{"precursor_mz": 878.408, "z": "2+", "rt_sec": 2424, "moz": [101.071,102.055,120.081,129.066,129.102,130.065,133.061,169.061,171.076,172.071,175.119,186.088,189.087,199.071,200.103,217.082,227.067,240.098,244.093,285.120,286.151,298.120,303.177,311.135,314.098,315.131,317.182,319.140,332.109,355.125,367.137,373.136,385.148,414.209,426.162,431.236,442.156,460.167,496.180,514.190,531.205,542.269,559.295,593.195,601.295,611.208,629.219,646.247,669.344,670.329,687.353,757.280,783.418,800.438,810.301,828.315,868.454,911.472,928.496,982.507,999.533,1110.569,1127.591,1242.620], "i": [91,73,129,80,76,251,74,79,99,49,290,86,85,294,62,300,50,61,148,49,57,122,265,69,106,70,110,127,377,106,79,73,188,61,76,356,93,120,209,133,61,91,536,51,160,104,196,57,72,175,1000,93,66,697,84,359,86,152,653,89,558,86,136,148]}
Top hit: (-17.03)-QWSEDQAQIQQQQR - 99%
Elemental formula: C73H110N24O27
Backbone bonds with an ion: 12 of 13
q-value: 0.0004
Assignments: 175.119: y1, 303.177: y2, 431.236: y3, 559.295: y4, 687.353: y5, 800.438: y6, 928.496: y7, 999.533: y8, 1127.591: y9, 1242.620: y10, 298.120: b2, 385.148: b3, 514.190: b4, 629.219: b5, 757.280: b6, 828.315: b7, 286.151: y2-NH3, 414.209: y3-NH3, 542.269: y4-NH3, 670.329: y5-NH3, 783.418: y6-NH3, 911.472: y7-NH3, 982.507: y8-NH3, 1110.569: y9-NH3, 367.137: b3-H2O, 496.180: b4-H2O, 611.208: b5-H2O, 810.301: b7-H2O, 189.087: internal-SE-CO, 199.071: internal-SE-H2O, 200.103: internal-QA, 217.082: internal-SE, 244.093: internal-DQ, 314.098: internal-SED-H2O, 315.131: internal-DQA, 332.109: internal-SED, 355.125: internal-EDQ-H2O, 373.136: internal-EDQ, 460.167: internal-SEDQ, 101.071: immonium Q, 102.055: immonium E

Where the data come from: The sample under study is from Drosophila melanogaster. Sample conditions: strain: w1118; material: ovary; genotype: wild type (control); time: 3-5 days old; treatment: Nxf3 immunoprecipitation; extract: anti-Nxf3 immunoprecipitate, on-bead trypsin digest. Proteins were digested with trypsin. MS instrument: Q Exactive HF | fragmentation: HCD.